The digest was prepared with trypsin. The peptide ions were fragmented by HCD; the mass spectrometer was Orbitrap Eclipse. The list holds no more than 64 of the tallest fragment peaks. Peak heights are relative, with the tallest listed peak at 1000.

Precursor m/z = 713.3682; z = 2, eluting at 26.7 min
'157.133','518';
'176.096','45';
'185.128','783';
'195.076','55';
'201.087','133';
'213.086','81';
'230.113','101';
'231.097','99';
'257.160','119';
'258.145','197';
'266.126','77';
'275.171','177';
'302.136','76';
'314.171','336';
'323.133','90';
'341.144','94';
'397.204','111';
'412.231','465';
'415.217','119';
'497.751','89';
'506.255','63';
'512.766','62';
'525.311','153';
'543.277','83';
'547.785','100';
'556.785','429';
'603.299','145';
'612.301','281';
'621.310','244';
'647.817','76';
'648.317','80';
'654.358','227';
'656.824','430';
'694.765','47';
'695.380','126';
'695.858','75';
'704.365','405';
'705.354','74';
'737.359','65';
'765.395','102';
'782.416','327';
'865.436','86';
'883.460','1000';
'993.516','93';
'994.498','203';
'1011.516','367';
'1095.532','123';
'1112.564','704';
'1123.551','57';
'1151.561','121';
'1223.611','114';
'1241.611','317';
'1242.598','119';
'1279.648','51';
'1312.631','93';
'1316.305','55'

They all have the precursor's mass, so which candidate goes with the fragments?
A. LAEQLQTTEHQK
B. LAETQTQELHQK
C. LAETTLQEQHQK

Candidate B, LAETQTQELHQK.

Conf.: almost certain, 99%
Annotated peaks: 157.13 -> a2, 185.13 -> b2, 201.09 -> AE internal, 213.09 -> ET-H2O internal, 230.11 -> TQ internal, 231.10 -> ET internal, 257.16 -> y2-H2O, 258.15 -> y2-NH3, 266.13 -> HQ internal, 275.17 -> y2, 302.14 -> AET internal, 314.17 -> b3, 397.20 -> b4-H2O, 412.23 -> y3, 415.22 -> b4, 497.75 -> y8-NH3²⁺, 506.26 -> y8²⁺, 525.31 -> y4, 543.28 -> b5, 547.79 -> y9-H2O²⁺, 556.79 -> y9²⁺, 612.30 -> y10-H2O²⁺, 621.31 -> y10²⁺, 647.82 -> y11-H2O²⁺, 648.32 -> y11-NH3²⁺, 654.36 -> y5, 656.82 -> y11²⁺, 704.37 -> prec-H2O²⁺, 765.40 -> y6-NH3, 782.42 -> y6, 865.44 -> y7-H2O, 883.46 -> y7, 993.52 -> y8-H2O, 994.50 -> y8-NH3, 1011.52 -> y8, 1095.53 -> y9-NH3, 1112.56 -> y9, 1151.56 -> b10, 1223.61 -> y10-H2O, 1241.61 -> y10, 1279.65 -> b11, 1312.63 -> y11